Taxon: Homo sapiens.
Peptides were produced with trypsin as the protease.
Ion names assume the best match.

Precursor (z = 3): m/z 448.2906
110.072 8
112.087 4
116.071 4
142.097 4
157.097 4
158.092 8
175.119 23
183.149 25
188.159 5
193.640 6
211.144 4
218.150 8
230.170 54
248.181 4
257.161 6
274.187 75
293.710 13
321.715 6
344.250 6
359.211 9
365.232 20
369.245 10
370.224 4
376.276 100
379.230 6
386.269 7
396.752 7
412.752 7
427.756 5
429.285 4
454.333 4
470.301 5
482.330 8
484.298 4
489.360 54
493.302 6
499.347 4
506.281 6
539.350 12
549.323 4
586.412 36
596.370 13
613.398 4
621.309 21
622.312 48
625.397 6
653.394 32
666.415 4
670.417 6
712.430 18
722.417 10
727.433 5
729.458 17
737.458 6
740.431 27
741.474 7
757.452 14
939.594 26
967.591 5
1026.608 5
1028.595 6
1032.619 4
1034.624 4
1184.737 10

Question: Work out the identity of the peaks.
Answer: 376.276 (y1), 489.360 (y2), 586.412 (y3), 293.710 (y3 2+), 386.269 (b1), 193.640 (b1 2+), 613.398 (b4), 670.417 (b5), 757.452 (b6), 379.230 (b6 2+), 427.756 (b7 2+), 967.591 (b8), 484.298 (b8 2+), 482.330 (b2-NH3), 539.350 (b3-NH3), 596.370 (b4-NH3), 653.394 (b5-NH3), 740.431 (b6-NH3), 370.224 (b6-H2O 2+), 729.458 (a6), 939.594 (a8), 183.149 (internal PI-CO), 211.144 (internal PI), 112.087 (imm(R-NH3)), 230.170 (tag ion)

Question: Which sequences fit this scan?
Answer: [TMT6plex]-RIGGGSPIK[TMT6plex] - 0.99